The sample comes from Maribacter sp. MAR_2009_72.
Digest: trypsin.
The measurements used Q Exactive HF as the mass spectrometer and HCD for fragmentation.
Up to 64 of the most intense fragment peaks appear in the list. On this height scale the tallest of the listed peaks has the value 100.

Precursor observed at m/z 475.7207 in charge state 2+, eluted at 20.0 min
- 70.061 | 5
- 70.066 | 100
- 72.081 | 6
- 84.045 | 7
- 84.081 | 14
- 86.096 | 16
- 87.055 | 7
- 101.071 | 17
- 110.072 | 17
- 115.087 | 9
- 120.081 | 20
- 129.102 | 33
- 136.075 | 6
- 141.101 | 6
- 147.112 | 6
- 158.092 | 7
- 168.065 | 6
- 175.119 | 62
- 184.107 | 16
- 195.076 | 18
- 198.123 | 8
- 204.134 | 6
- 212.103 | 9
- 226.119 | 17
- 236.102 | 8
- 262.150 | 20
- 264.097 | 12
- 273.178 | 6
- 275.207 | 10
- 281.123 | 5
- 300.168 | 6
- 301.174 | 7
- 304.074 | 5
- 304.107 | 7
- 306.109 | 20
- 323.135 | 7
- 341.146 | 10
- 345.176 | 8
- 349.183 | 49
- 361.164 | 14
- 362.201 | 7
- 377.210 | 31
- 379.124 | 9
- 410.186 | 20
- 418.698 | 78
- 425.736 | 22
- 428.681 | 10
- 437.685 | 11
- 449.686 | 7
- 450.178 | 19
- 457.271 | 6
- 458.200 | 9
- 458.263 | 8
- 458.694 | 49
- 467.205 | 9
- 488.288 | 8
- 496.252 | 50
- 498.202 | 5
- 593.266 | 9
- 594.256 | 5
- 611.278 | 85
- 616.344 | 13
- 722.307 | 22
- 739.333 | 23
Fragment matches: 175.119 y1; 262.150 y2; 349.183 y3; 496.252 y4; 611.278 y5; 739.333 y6; 418.698 y7^2; 212.103 b2; 158.092 y1-17; 593.266 y5-18; 594.256 y5-17; 722.307 y6-17; 361.164 y6-18^2; 410.186 y7-17^2; 195.076 b2-17; 323.135 b3-17; 87.055 a1; 184.107 a2; 467.205 prec-17^2; 198.123 internal-PQ-28; 226.119 internal-PQ; 341.146 internal-PQD; 70.066 imm P; 84.045 imm Q-17; 101.071 imm Q; 120.081 imm F
Putative peptide: NPQDFSSR (confidence 0.99)
Modified residues: none; Intensity explained: 61%; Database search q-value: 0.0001